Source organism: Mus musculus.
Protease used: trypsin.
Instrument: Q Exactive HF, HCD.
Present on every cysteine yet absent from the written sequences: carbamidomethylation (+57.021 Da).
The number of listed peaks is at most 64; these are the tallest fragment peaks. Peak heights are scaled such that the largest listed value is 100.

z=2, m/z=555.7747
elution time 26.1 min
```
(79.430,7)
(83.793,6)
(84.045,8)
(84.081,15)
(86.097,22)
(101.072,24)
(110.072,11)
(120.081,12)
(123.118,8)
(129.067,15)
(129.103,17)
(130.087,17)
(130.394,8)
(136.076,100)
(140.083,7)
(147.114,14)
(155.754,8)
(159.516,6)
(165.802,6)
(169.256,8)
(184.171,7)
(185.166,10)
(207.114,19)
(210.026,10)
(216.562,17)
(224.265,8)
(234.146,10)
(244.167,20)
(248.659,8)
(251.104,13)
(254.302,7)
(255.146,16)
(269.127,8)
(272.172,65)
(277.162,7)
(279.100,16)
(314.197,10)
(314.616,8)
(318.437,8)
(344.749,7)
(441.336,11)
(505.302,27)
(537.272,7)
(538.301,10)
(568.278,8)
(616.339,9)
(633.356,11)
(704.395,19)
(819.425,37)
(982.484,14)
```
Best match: GAYDAQGTLSK
ID confidence: 0.99
Mods: none
Elemental formula: C47H75N13O18
Theoretical neutral mass: 1109.5353 Da
Bond coverage: 7 of 10
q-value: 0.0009
Identified fragments:
  84.045 Q-NH3 immonium
  84.081 K-NH3 immonium
  86.097 L/I immonium
  101.072 a2
  129.067 b2
  129.103 y1-H2O
  130.087 y1-NH3
  136.076 Y immonium
  147.114 y1
  234.146 y2
  251.104 internal YD-CO
  279.100 internal YD
  505.302 y5
  616.339 y6-NH3
  633.356 y6
  704.395 y7
  819.425 y8
  982.484 y9